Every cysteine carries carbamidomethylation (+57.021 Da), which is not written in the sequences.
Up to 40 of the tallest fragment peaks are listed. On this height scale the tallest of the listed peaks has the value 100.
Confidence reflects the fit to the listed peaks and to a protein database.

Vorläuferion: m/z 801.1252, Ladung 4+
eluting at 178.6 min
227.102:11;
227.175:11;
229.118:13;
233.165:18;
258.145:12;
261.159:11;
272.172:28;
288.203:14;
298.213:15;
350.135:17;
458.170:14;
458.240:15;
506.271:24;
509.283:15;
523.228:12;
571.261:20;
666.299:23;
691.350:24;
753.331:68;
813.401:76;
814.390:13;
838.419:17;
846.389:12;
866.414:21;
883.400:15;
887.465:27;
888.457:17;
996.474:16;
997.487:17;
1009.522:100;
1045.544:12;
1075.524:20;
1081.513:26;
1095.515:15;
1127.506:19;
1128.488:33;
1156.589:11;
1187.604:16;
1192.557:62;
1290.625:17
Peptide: SDFLYALEHDVKPAFGASEEELSCYAPR (0.90)
Error: -1.4 ppm; Bond coverage: 7 of 27; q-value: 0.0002; Source protein: Vesicle-fusing ATPase (G4VMW9); Residues: 478-505; Observed mass: 3200.472 Da
Assigned peaks: 272.172 y2 | 350.135 b3 | 506.271 y4 | 666.299 y5 | 753.331 y6 | 866.414 y7 | 883.400 y16-H2O²⁺ | 997.487 y18-NH3²⁺ | 1095.515 b20-NH3²⁺ | 1290.625 b11

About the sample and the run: The sample under study is from Schistosoma mansoni. Sample details: material: male posterior third (back end); time: adult, 45 days after mouse infection; sex: male. Cleaved with trypsin.